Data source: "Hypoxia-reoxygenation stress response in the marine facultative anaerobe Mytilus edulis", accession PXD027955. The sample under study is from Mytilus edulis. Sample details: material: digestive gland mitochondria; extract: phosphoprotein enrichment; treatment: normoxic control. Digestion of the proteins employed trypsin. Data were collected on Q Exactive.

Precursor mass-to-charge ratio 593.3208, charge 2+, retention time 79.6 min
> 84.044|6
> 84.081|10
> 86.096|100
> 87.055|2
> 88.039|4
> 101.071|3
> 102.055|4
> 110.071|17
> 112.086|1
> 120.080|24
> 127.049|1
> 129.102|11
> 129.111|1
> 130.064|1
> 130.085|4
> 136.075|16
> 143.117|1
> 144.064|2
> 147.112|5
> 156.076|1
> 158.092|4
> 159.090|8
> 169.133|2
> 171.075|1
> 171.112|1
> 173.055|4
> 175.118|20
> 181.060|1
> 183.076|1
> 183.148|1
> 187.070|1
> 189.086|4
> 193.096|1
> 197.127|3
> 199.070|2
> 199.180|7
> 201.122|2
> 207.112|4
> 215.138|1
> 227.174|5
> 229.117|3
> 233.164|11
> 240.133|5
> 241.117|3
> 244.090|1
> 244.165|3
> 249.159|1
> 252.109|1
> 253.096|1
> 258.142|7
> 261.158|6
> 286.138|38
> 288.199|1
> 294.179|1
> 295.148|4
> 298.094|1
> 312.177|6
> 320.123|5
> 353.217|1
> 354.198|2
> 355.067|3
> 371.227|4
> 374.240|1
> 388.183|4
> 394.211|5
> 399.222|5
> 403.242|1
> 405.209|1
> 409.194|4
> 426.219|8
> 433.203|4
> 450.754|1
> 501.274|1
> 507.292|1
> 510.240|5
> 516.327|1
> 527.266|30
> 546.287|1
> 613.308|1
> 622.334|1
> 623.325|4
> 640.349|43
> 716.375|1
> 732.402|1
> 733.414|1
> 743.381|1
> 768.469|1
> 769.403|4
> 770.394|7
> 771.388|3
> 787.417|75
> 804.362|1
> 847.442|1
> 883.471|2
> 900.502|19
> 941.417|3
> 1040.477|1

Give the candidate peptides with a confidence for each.
GDLLFLTNHR
Certainty: 0.99

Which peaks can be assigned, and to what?
ion	m/z
y(1)+	175.12
y(2)+	312.18
y(3)+	426.22
y(4)+	527.27
y(5)+	640.35
y(6)+	787.42
y(6)++	394.21
y(7)+	900.50
y(7)++	450.75
y(8)++	507.29
b(2)+	173.06
b(3)+	286.14
b(4)+	399.22
b(5)+	546.29
y(1)-NH3+	158.09
y(2)-NH3+	295.15
y(3)-NH3+	409.19
y(4)-NH3+	510.24
y(5)-H2O+	622.33
y(5)-NH3+	623.33
y(6)-H2O+	769.40
y(6)-NH3+	770.39
y(7)-NH3+	883.47
a(3)+	258.14
a(4)+	371.23
internal LT-H2O	197.13
internal LL-CO	199.18
internal DL-CO	201.12
internal LT	215.14
internal LL	227.17
internal DL	229.12
internal LF-CO	233.16
internal NH	252.11
internal LF	261.16
internal LLF	374.24
imm L/I	86.10
imm N	87.06
imm D	88.04
imm H	110.07
imm R-NH3	112.09
imm F	120.08